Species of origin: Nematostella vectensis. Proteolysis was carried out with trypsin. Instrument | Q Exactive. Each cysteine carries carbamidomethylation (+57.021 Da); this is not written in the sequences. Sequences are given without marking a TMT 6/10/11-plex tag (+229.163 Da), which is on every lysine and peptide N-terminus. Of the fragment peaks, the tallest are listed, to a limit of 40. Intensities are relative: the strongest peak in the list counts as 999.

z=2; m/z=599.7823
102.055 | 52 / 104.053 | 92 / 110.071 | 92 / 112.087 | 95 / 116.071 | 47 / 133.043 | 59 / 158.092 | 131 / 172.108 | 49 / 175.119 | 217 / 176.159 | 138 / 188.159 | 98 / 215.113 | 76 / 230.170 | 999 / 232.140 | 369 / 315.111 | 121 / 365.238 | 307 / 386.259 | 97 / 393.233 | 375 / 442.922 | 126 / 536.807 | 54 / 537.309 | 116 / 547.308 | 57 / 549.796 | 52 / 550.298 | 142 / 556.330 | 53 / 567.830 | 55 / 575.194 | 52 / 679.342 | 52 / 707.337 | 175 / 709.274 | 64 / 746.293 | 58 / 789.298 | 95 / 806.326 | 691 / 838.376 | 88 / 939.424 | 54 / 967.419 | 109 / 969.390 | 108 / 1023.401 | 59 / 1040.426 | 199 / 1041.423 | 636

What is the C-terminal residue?
Arginine, written R.

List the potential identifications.
1. YPGCMEGR - 0.99

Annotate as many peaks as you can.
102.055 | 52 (immonium E) / 104.053 | 92 (immonium M) / 110.071 | 92 (unknown) / 112.087 | 95 (immonium R-NH3) / 116.071 | 47 (unknown) / 133.043 | 59 (immonium C(cam)) / 158.092 | 131 (y1-NH3+) / 172.108 | 49 (unknown) / 175.119 | 217 (y1+) / 176.159 | 138 (unknown) / 188.159 | 98 (unknown) / 215.113 | 76 (y2-NH3+) / 230.170 | 999 (tag ion) / 232.140 | 369 (y2+) / 315.111 | 121 (int(PGC)) / 365.238 | 307 (a1+) / 386.259 | 97 (unknown) / 393.233 | 375 (b1+) / 442.922 | 126 (unknown) / 536.807 | 54 (unknown) / 537.309 | 116 (unknown) / 547.308 | 57 (b3+) / 549.796 | 52 (unknown) / 550.298 | 142 (unknown) / 556.330 | 53 (unknown) / 567.830 | 55 (unknown) / 575.194 | 52 (int(PGCME)) / 679.342 | 52 (a4+) / 707.337 | 175 (b4+) / 709.274 | 64 (y6+) / 746.293 | 58 (unknown) / 789.298 | 95 (y7-NH3+) / 806.326 | 691 (y7+) / 838.376 | 88 (b5+) / 939.424 | 54 (a6+) / 967.419 | 109 (b6+) / 969.390 | 108 (unknown) / 1023.401 | 59 (unknown) / 1040.426 | 199 (unknown) / 1041.423 | 636 (unknown)

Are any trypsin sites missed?
No, none.

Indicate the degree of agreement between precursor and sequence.
With a calculated m/z of 599.7810, the error comes to +2.2 ppm.

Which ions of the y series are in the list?
y1, y2, y6 and y7.